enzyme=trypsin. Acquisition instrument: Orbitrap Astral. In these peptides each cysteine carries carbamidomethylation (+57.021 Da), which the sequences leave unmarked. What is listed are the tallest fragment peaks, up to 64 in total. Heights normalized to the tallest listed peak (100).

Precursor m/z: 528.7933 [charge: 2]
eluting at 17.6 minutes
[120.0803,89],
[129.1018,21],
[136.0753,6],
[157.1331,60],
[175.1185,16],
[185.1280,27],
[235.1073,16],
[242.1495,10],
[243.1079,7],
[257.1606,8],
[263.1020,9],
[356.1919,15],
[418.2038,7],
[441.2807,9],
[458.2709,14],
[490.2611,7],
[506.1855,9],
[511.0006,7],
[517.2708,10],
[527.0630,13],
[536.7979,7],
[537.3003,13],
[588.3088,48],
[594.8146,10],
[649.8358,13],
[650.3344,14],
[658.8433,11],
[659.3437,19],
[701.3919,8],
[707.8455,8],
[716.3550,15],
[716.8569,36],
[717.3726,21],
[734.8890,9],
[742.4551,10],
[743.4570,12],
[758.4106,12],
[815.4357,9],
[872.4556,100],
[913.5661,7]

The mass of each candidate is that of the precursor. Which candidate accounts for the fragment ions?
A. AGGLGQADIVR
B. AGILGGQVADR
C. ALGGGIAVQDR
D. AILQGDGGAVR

Answer: C
Per candidate, the matched b and y ions number 4 for A, 4 for B, 11 for C and 3 for D.

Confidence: 0.99
Fragment ions: 175.1185 [y1], 418.2038 [y3], 517.2708 [y4], 588.3088 [y5], 701.3919 [y6], 758.4106 [y7], 815.4357 [y8], 872.4556 [y9], 185.1280 [b2], 242.1495 [b3], 356.1919 [b5], 157.1331 [a2]